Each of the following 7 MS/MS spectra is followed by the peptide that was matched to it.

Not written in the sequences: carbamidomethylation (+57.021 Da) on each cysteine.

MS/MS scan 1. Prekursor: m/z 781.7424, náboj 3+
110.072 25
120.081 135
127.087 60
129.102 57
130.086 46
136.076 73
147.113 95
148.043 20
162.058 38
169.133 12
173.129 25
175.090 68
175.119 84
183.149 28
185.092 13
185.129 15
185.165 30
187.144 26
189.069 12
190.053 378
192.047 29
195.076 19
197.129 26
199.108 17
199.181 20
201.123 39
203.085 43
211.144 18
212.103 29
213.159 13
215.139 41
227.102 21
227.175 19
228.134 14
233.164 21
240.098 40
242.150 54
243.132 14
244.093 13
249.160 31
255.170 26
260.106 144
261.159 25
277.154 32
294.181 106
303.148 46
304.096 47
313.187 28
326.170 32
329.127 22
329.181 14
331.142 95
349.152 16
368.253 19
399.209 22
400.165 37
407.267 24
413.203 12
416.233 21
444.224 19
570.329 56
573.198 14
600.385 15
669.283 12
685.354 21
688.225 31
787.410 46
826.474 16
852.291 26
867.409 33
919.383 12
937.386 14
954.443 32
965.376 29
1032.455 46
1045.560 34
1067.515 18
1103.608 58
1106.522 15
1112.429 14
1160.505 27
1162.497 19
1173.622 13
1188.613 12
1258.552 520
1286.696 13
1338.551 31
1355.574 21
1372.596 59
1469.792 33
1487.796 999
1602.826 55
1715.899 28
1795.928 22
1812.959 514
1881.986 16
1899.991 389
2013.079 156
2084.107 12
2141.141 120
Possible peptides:
1. AMGALSPLDPSSFSRPEQAIIR (confidence 99%)
Residues whose order the peaks leave open: A1-M2, P10-R15, P16-E17, Q18-I21
Peak annotations: 175.119 -> y1, 600.385 -> y5, 826.474 -> y7, 1487.796 -> y13, 1602.826 -> y14, 1715.899 -> y15, 1812.959 -> y16, 1899.991 -> y17, 2013.079 -> y18, 2084.107 -> y19, 2141.141 -> y20, 203.085 -> b2, 260.106 -> b3, 331.142 -> b4, 444.224 -> b5, 1286.696 -> y11-NH3, 1469.792 -> y13-H2O, 1795.928 -> y16-NH3, 1881.986 -> y17-H2O, 175.090 -> a2, 303.148 -> a4, 416.233 -> a5, 173.129 -> internal LS-CO, 183.149 -> internal PL-CO, 185.092 -> internal SP, 185.129 -> internal AL, 189.069 -> internal MG, 199.108 -> internal PE-CO, 199.181 -> internal II-CO, 201.123 -> internal LS, 211.144 -> internal PL, 227.102 -> internal PE, 227.175 -> internal II, 242.150 -> internal GAL, 313.187 -> internal QAI, 326.170 -> internal PLD, 329.181 -> internal GALS, 413.203 -> internal SPLD, 120.081 -> imm. F

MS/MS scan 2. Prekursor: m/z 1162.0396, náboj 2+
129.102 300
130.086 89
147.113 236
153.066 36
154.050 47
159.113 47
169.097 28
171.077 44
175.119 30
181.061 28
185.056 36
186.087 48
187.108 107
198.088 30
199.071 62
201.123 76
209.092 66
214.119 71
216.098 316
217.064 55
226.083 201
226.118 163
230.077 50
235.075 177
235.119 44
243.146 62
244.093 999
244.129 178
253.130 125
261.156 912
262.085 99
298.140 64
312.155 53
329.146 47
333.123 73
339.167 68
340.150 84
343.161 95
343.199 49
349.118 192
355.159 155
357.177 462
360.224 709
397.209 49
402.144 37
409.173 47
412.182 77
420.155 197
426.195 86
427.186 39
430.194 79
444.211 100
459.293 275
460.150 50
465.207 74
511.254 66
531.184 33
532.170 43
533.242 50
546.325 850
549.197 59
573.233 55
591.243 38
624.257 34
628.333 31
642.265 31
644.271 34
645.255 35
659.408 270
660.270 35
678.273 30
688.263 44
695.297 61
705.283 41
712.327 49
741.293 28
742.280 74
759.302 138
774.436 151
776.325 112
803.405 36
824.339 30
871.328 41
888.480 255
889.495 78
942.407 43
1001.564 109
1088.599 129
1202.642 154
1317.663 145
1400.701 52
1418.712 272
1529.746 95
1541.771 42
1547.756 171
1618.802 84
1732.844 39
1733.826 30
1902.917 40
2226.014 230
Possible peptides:
1. NEISM[Oxidation]NAETDNSINDISVVNK (confidence 99%)
Residues whose order the peaks leave open: N1-E2
Peak annotations: 147.113 -> y1, 261.156 -> y2, 360.224 -> y3, 459.293 -> y4, 546.325 -> y5, 659.408 -> y6, 774.436 -> y7, 888.480 -> y8, 1001.564 -> y9, 1088.599 -> y10, 1202.642 -> y11, 1317.663 -> y12, 1418.712 -> y13, 1547.756 -> y14, 1618.802 -> y15, 1732.844 -> y16, 244.093 -> b2, 357.177 -> b3, 444.211 -> b4, 591.243 -> b5, 705.283 -> b6, 776.325 -> b7, 129.102 -> y1-H2O, 130.086 -> y1-NH3, 243.146 -> y2-H2O, 244.129 -> y2-NH3, 343.199 -> y3-NH3, 1400.701 -> y13-H2O, 1529.746 -> y14-H2O, 1902.917 -> y18-CH4SO, 226.083 -> b2-H2O, 339.167 -> b3-H2O, 340.150 -> b3-NH3, 426.195 -> b4-H2O, 427.186 -> b4-NH3, 573.233 -> b5-H2O, 688.263 -> b6-NH3, 712.327 -> b7-CH4SO, 759.302 -> b7-NH3, 216.098 -> a2, 159.113 -> internal SV-CO, 169.097 -> internal SV-H2O, 186.087 -> internal NA, 187.108 -> internal SV, 201.123 -> internal IS, 214.119 -> internal VN, 217.064 -> internal SM[Oxidation]-H2O, 230.077 -> internal DN, 235.075 -> internal SM[Oxidation], 262.085 -> internal M[Oxidation]N, 333.123 -> internal M[Oxidation]NA, 343.161 -> internal IND, 349.118 -> internal SM[Oxidation]N, 420.155 -> internal SM[Oxidation]NA, 430.194 -> internal DNSI

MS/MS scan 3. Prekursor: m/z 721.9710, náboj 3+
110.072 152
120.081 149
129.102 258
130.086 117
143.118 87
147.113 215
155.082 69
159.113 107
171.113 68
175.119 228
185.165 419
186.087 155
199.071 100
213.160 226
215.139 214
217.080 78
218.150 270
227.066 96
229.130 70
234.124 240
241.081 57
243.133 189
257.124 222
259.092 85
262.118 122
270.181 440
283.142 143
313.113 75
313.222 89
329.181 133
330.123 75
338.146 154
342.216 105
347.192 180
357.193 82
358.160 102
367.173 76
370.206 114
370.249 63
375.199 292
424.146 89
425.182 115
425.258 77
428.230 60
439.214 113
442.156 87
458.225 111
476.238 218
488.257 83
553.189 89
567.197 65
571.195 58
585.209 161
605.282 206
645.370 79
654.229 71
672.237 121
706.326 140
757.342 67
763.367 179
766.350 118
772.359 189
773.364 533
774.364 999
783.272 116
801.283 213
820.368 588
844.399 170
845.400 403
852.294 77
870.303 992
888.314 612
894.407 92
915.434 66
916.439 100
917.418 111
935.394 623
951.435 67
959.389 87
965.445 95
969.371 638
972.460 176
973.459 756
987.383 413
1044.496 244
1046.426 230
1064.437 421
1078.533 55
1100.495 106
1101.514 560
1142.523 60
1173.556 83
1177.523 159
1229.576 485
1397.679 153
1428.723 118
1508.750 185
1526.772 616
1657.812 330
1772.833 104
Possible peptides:
1. AEHSCSESVLEDGGTEEEAK (confidence 99%)
Residues whose order the peaks leave open: A1-H3
Peak annotations: 147.113 -> y1, 218.150 -> y2, 347.192 -> y3, 476.238 -> y4, 605.282 -> y5, 706.326 -> y6, 820.368 -> y8, 935.394 -> y9, 1064.437 -> y10, 1177.523 -> y11, 338.146 -> b3, 425.182 -> b4, 585.209 -> b5, 672.237 -> b6, 801.283 -> b7, 888.314 -> b8, 987.383 -> b9, 129.102 -> y1-H2O, 130.086 -> y1-NH3, 329.181 -> y3-H2O, 458.225 -> y4-H2O, 1046.426 -> y10-H2O, 567.197 -> b5-H2O, 654.229 -> b6-H2O, 783.272 -> b7-H2O, 870.303 -> b8-H2O, 969.371 -> b9-H2O, 959.389 -> a9, 358.160 -> internal LED, 110.072 -> imm. H

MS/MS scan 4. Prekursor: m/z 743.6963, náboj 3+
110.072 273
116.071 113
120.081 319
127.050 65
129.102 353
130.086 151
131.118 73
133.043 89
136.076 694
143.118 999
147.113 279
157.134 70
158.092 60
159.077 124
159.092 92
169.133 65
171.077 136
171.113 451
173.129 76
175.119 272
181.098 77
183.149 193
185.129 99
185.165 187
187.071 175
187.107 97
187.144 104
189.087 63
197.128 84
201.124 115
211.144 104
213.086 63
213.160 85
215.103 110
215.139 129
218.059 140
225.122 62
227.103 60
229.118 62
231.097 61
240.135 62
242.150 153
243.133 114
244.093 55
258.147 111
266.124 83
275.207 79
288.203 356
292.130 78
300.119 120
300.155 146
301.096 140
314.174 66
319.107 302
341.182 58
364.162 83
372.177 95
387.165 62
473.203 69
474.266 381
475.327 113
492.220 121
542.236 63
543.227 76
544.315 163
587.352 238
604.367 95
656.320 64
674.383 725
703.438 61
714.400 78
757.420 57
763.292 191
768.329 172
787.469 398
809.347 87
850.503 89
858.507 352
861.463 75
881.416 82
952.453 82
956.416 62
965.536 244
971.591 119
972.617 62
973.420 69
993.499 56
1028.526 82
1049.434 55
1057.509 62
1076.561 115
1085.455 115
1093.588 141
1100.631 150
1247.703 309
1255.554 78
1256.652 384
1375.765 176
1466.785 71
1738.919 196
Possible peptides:
1. CGTIESDPIYQDFVESLKK (confidence 99%)
Residues whose order the peaks leave open: C1-G2, I4-D7, P8-I9, S16-L17
Peak annotations: 147.113 -> y1, 275.207 -> y2, 475.327 -> y4, 604.367 -> y5, 703.438 -> y6, 850.503 -> y7, 965.536 -> y8, 1093.588 -> y9, 1256.652 -> y10, 1466.785 -> y12, 218.059 -> b2, 319.107 -> b3, 763.292 -> b7, 129.102 -> y1-H2O, 130.086 -> y1-NH3, 474.266 -> y8-H2O++, 1076.561 -> y9-NH3, 301.096 -> b3-H2O, 543.227 -> b5-H2O, 133.043 -> a1, 300.119 -> internal SDP, 120.081 -> imm. F, 136.076 -> imm. Y

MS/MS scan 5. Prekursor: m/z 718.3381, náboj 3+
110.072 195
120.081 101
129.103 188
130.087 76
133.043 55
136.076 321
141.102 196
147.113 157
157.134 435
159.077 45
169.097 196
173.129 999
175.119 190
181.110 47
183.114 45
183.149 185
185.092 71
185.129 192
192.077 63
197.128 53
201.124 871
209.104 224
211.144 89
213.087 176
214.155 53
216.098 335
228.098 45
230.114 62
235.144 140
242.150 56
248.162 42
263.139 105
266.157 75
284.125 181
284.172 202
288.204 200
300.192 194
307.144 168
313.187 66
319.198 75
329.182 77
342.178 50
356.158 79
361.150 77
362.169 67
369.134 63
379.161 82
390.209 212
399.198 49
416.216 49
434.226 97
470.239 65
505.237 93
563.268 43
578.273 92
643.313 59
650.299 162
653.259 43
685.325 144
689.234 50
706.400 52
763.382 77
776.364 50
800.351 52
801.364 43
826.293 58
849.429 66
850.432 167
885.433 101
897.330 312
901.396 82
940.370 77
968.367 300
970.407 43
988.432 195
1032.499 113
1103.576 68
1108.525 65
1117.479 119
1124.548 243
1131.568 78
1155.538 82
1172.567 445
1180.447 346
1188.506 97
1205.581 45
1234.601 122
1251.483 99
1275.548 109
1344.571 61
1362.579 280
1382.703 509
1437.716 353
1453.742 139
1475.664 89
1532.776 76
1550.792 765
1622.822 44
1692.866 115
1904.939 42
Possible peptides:
1. SLVYSQISSAESTDSQADHK (confidence 99%)
Residues whose order the peaks leave open: S1-L2, Y4-Q6, S15-Q16
Peak annotations: 147.113 -> y1, 284.172 -> y2, 399.198 -> y3, 470.239 -> y4, 685.325 -> y6, 800.351 -> y7, 901.396 -> y8, 988.432 -> y9, 1117.479 -> y10, 1188.506 -> y11, 1275.548 -> y12, 1362.579 -> y13, 1475.664 -> y14, 201.124 -> b2, 300.192 -> b3, 129.103 -> y1-H2O, 130.087 -> y1-NH3, 1344.571 -> y13-H2O, 183.114 -> b2-H2O, 1234.601 -> b12-H2O, 173.129 -> a2, 329.182 -> internal SQI, 361.150 -> internal YSQ-H2O, 379.161 -> internal YSQ, 416.216 -> internal SQIS, 110.072 -> imm. H, 136.076 -> imm. Y

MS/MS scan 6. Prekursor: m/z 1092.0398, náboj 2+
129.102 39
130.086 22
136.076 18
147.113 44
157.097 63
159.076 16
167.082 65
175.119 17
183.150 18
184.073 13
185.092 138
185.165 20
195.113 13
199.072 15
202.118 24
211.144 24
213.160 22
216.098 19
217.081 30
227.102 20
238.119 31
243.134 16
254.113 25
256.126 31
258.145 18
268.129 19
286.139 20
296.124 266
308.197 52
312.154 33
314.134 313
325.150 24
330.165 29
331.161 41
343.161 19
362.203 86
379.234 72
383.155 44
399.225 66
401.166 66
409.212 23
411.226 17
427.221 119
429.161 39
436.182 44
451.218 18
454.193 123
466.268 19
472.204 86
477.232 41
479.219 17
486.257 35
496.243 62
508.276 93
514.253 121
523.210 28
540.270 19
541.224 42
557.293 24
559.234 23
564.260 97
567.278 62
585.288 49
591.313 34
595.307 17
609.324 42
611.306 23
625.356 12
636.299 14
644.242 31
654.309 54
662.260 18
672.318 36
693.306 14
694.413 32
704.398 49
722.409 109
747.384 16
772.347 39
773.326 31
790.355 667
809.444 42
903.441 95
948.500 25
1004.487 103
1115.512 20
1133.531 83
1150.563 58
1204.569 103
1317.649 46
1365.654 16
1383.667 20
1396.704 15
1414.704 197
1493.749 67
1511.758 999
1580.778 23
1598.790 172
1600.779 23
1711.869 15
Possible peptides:
1. ASPSEISPPLAETLPESDSQK (confidence 99%)
Residues whose order the peaks leave open: A1-S2, S19-Q20
Peak annotations: 147.113 -> y1, 362.203 -> y3, 477.232 -> y4, 564.260 -> y5, 693.306 -> y6, 790.355 -> y7, 903.441 -> y8, 1004.487 -> y9, 1133.531 -> y10, 1204.569 -> y11, 1317.649 -> y12, 1414.704 -> y13, 1511.758 -> y14, 1598.790 -> y15, 1711.869 -> y16, 159.076 -> b2, 256.126 -> b3, 343.161 -> b4, 472.204 -> b5, 585.288 -> b6, 672.318 -> b7, 129.102 -> y1-H2O, 130.086 -> y1-NH3, 258.145 -> y2-NH3, 772.347 -> y7-H2O, 773.326 -> y7-NH3, 1115.512 -> y10-H2O, 1396.704 -> y13-H2O, 1493.749 -> y14-H2O, 747.384 -> y14-H2O++, 1580.778 -> y15-H2O, 238.119 -> b3-H2O, 325.150 -> b4-H2O, 454.193 -> b5-H2O, 654.309 -> b7-H2O, 557.293 -> a6, 157.097 -> internal SP-CO, 167.082 -> internal SP-H2O, 183.150 -> internal PL-CO, 185.092 -> internal SP, 195.113 -> internal PP, 199.072 -> internal SE-H2O, 211.144 -> internal PL, 216.098 -> internal SQ, 217.081 -> internal SE, 227.102 -> internal PE, 243.134 -> internal EI, 296.124 -> internal PSE-H2O, 308.197 -> internal PPL, 312.154 -> internal SEI-H2O, 314.134 -> internal PSE, 330.165 -> internal SEI, 379.234 -> internal PPLA, 401.166 -> internal SPSE, 411.226 -> internal PLAE, 427.221 -> internal PSEI, 429.161 -> internal PESD, 508.276 -> internal PPLAE, 514.253 -> internal PSEIS, 609.324 -> internal PPLAET, 611.306 -> internal PSEISP, 625.356 -> internal PLAETL

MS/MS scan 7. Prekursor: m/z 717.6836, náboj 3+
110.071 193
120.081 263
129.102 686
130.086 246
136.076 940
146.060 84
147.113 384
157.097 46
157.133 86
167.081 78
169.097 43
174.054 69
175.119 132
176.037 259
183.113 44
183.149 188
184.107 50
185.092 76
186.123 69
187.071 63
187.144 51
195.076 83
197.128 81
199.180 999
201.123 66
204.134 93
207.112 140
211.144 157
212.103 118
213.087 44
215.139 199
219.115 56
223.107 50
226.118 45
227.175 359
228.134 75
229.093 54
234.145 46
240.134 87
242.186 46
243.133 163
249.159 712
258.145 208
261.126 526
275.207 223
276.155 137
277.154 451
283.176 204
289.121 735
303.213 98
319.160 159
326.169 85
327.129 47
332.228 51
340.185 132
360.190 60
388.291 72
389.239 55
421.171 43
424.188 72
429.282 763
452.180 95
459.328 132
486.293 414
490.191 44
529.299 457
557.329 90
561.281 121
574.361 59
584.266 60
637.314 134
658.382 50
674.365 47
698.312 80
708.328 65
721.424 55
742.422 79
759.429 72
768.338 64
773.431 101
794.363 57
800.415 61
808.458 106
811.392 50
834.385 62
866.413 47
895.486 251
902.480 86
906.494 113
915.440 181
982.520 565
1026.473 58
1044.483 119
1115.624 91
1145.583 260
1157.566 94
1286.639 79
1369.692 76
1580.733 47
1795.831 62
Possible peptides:
1. LLEGASFM[Oxidation]DQHFTTAPLEK (confidence 99%)
Residues whose order the peaks leave open: G4-A5, F7-M8, D9-H11
Peak annotations: 147.113 -> y1, 276.155 -> y2, 389.239 -> y3, 486.293 -> y4, 557.329 -> y5, 658.382 -> y6, 759.429 -> y7, 906.494 -> y8, 1286.639 -> y11, 1580.733 -> y13, 834.385 -> y14++, 1795.831 -> y16, 227.175 -> b2, 129.102 -> y1-H2O, 130.086 -> y1-NH3, 258.145 -> y2-H2O, 708.328 -> y12-H2O++, 199.180 -> a2, 340.185 -> internal PLE, 110.071 -> imm. H, 120.081 -> imm. F

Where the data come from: Organisms in this study: Spodoptera frugiperda and Trichoplusia ni. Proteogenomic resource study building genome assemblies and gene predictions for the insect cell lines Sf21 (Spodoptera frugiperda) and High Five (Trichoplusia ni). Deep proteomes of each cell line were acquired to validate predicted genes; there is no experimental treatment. Digest: trypsin. The software merged each recognised isotope cluster into one peak at charge 1.